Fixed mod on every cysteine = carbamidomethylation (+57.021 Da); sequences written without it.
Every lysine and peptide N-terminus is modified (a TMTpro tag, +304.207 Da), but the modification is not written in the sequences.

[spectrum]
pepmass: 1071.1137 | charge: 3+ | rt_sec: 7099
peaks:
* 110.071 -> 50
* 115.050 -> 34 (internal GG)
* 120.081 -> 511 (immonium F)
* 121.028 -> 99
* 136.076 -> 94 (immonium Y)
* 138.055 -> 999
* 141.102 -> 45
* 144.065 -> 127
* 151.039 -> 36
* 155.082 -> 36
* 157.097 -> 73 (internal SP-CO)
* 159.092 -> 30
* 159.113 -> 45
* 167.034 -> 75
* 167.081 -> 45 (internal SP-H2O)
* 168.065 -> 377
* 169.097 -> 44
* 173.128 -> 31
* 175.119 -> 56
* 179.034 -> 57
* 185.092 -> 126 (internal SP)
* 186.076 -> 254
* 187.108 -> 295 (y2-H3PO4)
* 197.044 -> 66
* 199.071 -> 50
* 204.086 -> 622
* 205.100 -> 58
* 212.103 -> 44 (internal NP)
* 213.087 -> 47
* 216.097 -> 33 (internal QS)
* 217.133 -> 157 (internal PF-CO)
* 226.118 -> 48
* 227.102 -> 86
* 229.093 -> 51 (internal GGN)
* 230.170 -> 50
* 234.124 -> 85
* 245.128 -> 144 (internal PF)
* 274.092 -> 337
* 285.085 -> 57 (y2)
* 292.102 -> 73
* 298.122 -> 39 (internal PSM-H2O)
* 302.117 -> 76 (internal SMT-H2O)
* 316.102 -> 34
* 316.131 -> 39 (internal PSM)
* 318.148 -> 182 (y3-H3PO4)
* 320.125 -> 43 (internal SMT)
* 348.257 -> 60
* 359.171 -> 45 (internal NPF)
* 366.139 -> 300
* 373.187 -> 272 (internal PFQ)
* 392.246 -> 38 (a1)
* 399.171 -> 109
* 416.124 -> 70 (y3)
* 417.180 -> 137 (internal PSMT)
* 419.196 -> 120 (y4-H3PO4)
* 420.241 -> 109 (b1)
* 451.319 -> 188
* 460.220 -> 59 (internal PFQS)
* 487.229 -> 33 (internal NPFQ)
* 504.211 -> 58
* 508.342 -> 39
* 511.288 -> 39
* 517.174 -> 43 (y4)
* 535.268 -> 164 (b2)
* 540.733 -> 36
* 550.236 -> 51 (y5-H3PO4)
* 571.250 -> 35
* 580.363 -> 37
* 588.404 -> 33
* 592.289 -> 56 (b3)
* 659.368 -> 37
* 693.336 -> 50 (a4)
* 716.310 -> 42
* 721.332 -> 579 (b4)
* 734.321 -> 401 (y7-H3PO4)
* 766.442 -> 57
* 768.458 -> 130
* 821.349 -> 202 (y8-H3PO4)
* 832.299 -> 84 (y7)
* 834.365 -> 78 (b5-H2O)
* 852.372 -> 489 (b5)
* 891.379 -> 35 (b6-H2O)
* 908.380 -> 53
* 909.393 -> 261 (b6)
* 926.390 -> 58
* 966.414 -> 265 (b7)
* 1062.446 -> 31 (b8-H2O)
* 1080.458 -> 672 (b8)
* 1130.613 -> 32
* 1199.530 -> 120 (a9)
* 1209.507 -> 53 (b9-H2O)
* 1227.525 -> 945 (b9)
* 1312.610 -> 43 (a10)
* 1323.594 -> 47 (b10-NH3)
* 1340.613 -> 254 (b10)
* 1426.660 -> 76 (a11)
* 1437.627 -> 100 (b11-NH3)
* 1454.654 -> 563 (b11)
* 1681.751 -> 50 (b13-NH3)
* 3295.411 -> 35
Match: DDGEMGGNFLNPFQSESYSPSMTMS(ph)V
Confidence: 99%
Modified residues: phosphorylation on S25; Elemental formula: C127[13C]7H201N30[15N]2O51PS3; Intensity explained: 62%; Bond coverage: 15 of 25; Protein: Single-stranded DNA binding protein 2 (Ssbp2, A0ABK0M8F8); Species: Rattus norvegicus

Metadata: Sample organism: Rattus norvegicus. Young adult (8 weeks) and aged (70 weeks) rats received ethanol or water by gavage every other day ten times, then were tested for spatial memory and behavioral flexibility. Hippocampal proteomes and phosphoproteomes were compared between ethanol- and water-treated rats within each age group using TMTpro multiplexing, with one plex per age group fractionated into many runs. Digestion enzyme: trypsin. Tandem mass spectra were obtained on Q Exactive HF.